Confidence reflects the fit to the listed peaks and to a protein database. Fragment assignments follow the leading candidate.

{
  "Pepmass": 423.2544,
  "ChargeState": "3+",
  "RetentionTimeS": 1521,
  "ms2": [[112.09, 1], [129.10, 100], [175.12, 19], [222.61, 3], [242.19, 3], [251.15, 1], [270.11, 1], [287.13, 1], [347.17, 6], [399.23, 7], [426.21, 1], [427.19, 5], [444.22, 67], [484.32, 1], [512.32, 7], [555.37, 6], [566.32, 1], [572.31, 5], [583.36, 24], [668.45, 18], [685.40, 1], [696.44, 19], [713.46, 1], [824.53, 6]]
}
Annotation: y1 +R at 175.12; y3 +GD at 347.17; y4 +P at 444.22; y4²⁺ at 222.61; y5 +K at 572.31; y6 +L at 685.40; b3 +RIE at 399.23; b4 +L at 512.32; b5 +A at 583.36; b6 +L at 696.44; b7 +K at 824.53; y4-H2O at 426.21; y4-NH3 at 427.19; b5-NH3 at 566.32; a4 at 484.32; a5 at 555.37; a6 at 668.45; internal LK at 242.19; internal PGD at 270.11; Imm-R-NH3 at 112.09
Assignment: RIELALKPGDR (99%)
Molecular formula: C55H98N18O16
Calculated monoisotopic mass: 1266.7408 Da
Precursor mass error: +0.4 ppm
Explained intensity: 66%
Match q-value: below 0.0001
Observed mass: 1266.741 Da

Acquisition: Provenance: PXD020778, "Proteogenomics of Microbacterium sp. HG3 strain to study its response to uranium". The sample originates from Microbacterium sp. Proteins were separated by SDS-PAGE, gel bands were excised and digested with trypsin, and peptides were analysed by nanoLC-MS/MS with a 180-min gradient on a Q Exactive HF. Recorded for this sample: strain: HG3. Proteolytic enzyme: trypsin. The instrument in this experiment was Q Exactive HF.